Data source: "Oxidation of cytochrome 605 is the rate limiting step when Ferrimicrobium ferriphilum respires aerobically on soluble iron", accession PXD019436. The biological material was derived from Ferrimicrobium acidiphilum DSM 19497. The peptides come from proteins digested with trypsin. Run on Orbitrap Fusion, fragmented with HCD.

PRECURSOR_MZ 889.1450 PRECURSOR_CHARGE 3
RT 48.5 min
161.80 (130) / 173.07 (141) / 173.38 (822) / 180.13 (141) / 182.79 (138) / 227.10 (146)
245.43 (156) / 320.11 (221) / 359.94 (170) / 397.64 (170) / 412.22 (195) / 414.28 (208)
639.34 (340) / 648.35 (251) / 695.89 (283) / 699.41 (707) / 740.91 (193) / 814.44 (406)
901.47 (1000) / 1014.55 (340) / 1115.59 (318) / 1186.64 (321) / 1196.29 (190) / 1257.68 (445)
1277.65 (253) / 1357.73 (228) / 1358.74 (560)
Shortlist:
  SPQVLAGLNWQTIAATLSDPTSPVAK 0.90
Mods: none; Formula: C119H193N31O38; Monoisotopic mass: 2664.4123 Da; Error: +0.3 ppm; Share of listed intensity explained: 47%; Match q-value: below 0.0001; Protein's organism: Ferrimicrobium acidiphilum; Peptide ends: one end was not made by the enzyme
Marked peaks: 414.28 y4, 699.41 y7, 814.44 y8, 901.47 y9, 1014.55 y10, 1115.59 y11, 1186.64 y12, 1257.68 y13, 412.22 b4